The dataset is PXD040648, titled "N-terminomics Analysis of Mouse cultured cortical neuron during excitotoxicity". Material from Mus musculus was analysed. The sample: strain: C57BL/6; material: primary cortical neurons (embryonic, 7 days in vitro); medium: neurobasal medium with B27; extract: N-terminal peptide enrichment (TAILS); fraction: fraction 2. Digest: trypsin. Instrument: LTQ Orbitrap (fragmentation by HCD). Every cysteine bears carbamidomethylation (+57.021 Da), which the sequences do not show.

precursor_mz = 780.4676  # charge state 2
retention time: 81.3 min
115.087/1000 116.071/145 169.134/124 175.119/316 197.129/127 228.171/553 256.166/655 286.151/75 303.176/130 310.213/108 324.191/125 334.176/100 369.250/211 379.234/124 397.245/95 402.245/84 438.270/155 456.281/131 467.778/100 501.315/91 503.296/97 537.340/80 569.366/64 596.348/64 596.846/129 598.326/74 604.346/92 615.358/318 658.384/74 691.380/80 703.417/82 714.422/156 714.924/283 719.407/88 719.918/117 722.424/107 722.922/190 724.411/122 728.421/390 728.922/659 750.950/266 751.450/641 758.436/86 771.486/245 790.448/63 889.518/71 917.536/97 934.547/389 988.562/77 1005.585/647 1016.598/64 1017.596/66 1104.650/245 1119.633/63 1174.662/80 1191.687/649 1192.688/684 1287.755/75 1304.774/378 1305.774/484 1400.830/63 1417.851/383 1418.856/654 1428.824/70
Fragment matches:
y1 +R	175.12
y3 +GA	303.18
y4 +V	402.25
y5 +V	501.32
y6 +N	615.36
y7 +K[Dimethyl]	771.49
y8 +Y	934.55
y8(2+)	467.78
y9 +A	1005.59
y9(2+)	503.30
y10 +V	1104.65
y11 +S	1191.69
y11(2+)	596.35
y12 +L	1304.77
y13 +L	1417.85
b2 +[Dimethyl]-NL	256.17
b3 +L	369.25
b4 +S	456.28
y3-NH3	286.15
y6-NH3	598.33
y9-NH3	988.56
y11-NH3	1174.66
y13-NH3	1400.83
b4-H2O	438.27
b5-H2O	537.34
a1	115.09
a2	228.17
int. VAY	334.18
y11 iso1	1192.69
y12 iso1	1305.77
y13 iso1	1418.86
Possible identities:
* [Dimethyl]-NLLSVAYK[Dimethyl]NVVGAR, probable, 90%
Modifications: dimethylation on the N-terminus and dimethylation on K8; Formula: C71H122N20O19; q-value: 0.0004; Residues whose order the peaks leave open: G12-A13